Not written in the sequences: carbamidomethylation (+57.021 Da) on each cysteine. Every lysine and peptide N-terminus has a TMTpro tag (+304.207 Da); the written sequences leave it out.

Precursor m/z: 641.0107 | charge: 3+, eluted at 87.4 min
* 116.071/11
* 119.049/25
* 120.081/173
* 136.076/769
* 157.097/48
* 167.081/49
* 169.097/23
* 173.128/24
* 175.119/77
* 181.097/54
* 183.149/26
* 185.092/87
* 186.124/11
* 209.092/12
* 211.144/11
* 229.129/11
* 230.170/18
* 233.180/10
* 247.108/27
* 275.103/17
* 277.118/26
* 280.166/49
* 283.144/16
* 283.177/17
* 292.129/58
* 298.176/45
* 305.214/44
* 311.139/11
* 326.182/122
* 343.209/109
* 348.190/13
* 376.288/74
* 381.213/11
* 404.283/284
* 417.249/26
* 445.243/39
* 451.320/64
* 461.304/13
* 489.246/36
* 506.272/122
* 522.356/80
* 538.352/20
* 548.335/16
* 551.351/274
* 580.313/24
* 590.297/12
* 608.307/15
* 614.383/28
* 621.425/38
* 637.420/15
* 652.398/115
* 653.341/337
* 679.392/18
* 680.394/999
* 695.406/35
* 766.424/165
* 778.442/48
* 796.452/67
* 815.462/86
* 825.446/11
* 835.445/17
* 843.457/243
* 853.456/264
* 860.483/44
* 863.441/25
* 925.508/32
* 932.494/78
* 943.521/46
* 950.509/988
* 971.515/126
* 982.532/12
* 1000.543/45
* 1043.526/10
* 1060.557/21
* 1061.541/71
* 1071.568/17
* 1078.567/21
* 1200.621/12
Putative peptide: VFEYQPSIFYPAR
Match probability: 0.99
Mods: only the fixed ones | Precursor error: -0.2 ppm | Explained intensity: 86% | Bond coverage: 11 of 12 | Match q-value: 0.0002 | Protein: NADH dehydrogenase [ubiquinone] 1 alpha subcomplex subunit 13 (Yjefn3, A0ABK0LD16) | Protein's organism: Rattus norvegicus
Fragment annotation: immonium F at 120.08, immonium Y at 136.08, internal PS-CO at 157.10, internal PS-H2O at 167.08, internal PA at 169.10, y1 at 175.12, internal PS at 185.09, y2-NH3 at 229.13, internal FE at 277.12, internal PSI-H2O at 280.17, internal FY-CO at 283.14, internal YQ at 292.13, internal PSI at 298.18, intact tag at 305.21, internal FY at 311.14, y3-NH3 at 326.18, y3 at 343.21, internal SIF at 348.19, a1 at 376.29, b1 at 404.28, internal PSIF at 445.24, y4-NH3 at 489.25, y4 at 506.27, b2 at 551.35, internal PSIFY at 608.31, a3 at 652.40, y5 at 653.34, b3 at 680.39, y6 at 766.42, a4 at 815.46, b4-H2O at 825.45, y7-H2O at 835.45, b4 at 843.46, y7 at 853.46, y8-H2O at 932.49, y8 at 950.51, b5 at 971.52, y9-H2O at 1060.56, y9-NH3 at 1061.54, y9 at 1078.57
Probable co-eluting peptide: GVSFTFGAEVVAK, 3+, precursor 640.71. Ions: y1 at 451.32, b2 at 461.30, y2 at 522.36, b3 at 548.34, y3 at 621.43, b4 at 695.41, b5 at 796.45, b6 at 943.52, b7 at 1000.54, b9 at 1200.62

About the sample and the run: Origin (species): Rattus norvegicus. Protein cleavage by trypsin. Acquired on Q Exactive HF.